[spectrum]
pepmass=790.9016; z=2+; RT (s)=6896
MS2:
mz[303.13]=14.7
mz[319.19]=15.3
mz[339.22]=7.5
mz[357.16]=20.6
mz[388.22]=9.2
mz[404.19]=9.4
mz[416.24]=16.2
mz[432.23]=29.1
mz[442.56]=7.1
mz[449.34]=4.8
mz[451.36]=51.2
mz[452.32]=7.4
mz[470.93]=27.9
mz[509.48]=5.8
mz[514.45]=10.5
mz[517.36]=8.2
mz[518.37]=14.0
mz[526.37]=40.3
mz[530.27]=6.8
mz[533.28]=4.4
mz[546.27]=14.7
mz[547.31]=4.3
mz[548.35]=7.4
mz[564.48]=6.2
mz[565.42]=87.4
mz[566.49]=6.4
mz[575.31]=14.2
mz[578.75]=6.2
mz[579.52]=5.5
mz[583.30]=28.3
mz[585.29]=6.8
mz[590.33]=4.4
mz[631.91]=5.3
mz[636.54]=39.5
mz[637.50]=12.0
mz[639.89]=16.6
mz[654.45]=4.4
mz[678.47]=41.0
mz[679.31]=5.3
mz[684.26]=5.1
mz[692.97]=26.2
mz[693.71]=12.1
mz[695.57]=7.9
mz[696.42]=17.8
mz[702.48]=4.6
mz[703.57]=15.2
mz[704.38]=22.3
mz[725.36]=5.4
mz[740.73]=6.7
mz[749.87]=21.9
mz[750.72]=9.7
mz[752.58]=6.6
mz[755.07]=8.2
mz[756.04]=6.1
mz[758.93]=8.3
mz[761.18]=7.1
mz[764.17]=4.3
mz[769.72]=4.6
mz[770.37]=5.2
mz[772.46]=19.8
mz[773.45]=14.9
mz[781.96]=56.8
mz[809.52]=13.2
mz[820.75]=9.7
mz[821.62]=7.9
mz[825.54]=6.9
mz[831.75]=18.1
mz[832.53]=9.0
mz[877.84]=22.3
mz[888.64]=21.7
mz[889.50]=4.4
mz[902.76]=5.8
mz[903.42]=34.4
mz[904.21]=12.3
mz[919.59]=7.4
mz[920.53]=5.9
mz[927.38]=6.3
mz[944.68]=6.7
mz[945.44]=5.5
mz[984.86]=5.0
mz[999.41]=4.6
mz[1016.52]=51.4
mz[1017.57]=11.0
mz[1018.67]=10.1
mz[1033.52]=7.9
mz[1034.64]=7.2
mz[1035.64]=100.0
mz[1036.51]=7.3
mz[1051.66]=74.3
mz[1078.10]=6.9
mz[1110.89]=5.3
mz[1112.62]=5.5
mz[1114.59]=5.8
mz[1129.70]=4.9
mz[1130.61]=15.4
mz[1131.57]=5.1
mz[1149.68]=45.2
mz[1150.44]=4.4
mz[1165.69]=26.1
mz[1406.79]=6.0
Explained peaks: 1035.64 -> y6+; 565.42 -> y2+; 781.96 -> prec-H2O++; 1016.52 -> b8+; 451.36 -> y1+; 1149.68 -> y7+; 678.47 -> y3+; 903.42 -> b7+; 432.23 -> b3+; 772.46 -> b6+; 696.42 -> y9++; 1130.61 -> b9+; 319.19 -> b2+; 546.27 -> b4+; 575.31 -> y7++; 518.37 -> y6++ or a4+; 809.52 -> y4+; 1017.57 -> b8+ isotope; 404.19 -> a3+; 452.32 -> y1+ isotope; 548.35 -> y2-NH3+; 1036.51 -> y6+ isotope; 566.49 -> y2+ isotope; 1112.62 -> b9-H2O+; 631.91 -> y8++; 679.31 -> y3+ isotope; 999.41 -> b8-NH3+
Best match: [+42.0106]-M[+15.9949]EINPEMLNK[+304.2071] (prob. 0.95)
Calculated monoisotopic mass: 1579.7911 Da; From protein: Ubiquitin carboxyl-terminal hydrolase isozyme L1 (UCHL1, P09936); Protein positions: 6-15; Taxon: Homo sapiens; Observed mass: 1579.789 Da; Residues whose order the peaks leave open: P5-E6

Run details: Organism(s): Homo sapiens. The sample: strain: HEK293T; material: cell lysate, soluble fraction after heating; treatment: thermal gradient 42-62 °C (PISA); fraction: 2. Proteolytic enzyme: trypsin. MS instrument: Orbitrap Eclipse | fragmentation: CID. Fragments were measured at unit resolution, so match them within 0.5 m/z.